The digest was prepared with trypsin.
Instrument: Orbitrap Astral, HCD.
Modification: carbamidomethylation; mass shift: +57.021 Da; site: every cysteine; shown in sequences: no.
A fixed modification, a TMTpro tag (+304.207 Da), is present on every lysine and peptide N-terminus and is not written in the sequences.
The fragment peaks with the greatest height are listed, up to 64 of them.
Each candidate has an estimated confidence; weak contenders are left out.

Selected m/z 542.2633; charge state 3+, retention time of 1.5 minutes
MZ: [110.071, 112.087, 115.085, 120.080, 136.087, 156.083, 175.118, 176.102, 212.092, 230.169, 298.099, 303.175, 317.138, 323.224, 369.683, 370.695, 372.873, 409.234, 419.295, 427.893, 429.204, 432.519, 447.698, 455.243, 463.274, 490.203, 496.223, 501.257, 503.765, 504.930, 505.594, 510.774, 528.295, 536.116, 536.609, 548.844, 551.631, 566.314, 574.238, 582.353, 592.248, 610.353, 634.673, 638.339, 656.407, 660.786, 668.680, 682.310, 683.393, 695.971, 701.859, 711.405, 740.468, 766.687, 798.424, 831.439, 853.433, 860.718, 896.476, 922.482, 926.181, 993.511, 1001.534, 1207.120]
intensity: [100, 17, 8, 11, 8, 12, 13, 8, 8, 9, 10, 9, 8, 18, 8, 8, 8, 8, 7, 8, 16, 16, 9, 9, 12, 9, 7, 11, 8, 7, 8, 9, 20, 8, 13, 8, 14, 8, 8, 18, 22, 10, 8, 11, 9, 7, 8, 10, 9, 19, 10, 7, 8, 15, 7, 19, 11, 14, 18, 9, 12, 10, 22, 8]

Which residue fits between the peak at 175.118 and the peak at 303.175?
The gap amounts to 128.057; the matching residue is glutamine (Q) at residue mass 128.059.

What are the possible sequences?
TGFTGQHCEQR (0.99)

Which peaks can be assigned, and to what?
175.118 [y1], 303.175 [y2], 592.248 [y4], 610.353 [b3], 711.405 [b4], 896.476 [b6], 574.238 [y4-H2O], 582.353 [a3], 110.071 [immonium H], 112.087 [immonium R-NH3], 120.080 [immonium F]

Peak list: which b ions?
b3, b4 and b6.

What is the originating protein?
Multiple epidermal growth factor-like domains protein 11 (MEGF11, A6BM72), residues 772 to 782.

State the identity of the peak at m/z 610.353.
The identity of the m/z 610.353 peak is b3: the first 3 residues (TGF), charge 1+.